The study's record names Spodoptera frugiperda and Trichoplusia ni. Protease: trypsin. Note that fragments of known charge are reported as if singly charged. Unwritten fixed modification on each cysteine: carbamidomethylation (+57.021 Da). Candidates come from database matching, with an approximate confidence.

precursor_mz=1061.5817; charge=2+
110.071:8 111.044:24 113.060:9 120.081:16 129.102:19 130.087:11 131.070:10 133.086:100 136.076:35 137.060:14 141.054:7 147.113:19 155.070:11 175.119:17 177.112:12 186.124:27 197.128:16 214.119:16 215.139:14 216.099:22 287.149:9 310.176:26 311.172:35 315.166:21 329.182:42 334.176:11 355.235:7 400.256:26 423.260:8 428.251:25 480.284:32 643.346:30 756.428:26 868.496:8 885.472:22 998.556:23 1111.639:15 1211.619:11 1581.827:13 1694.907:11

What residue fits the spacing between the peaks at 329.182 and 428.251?
The spacing of 99.069 matches valine (V), whose residue mass is 99.068.

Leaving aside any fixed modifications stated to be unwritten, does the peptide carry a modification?
No, there is none to report.

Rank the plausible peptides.
LTNVLNNNQLLELYGLYK
Confidence: 0.99

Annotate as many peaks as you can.
147.113 y1, 310.176 y2, 423.260 y3, 480.284 y4, 643.346 y5, 756.428 y6, 885.472 y7, 998.556 y8, 1111.639 y9, 1581.827 y13, 1694.907 y14, 215.139 b2, 329.182 b3, 428.251 b4, 129.102 y1-H2O, 130.087 y1-NH3, 197.128 b2-H2O, 311.172 b3-H2O, 400.256 a4, 186.124 int(NV-CO), 214.119 int(NV), 216.099 int(TN), 315.166 int(TNV), 334.176 int(LYG), 355.235 int(QLL), 136.076 immonium Y

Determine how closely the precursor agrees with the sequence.
The calculated m/z equals 1061.5808; accordingly, the error equals +0.9 ppm.

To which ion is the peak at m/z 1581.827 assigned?
m/z 1581.827 is y13: the last 13 residues (NNNQLLELYGLYK), charge 1+.

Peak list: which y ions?
y1, y2, y3, y4, y5, y6, y7, y8, y9, y13 and y14.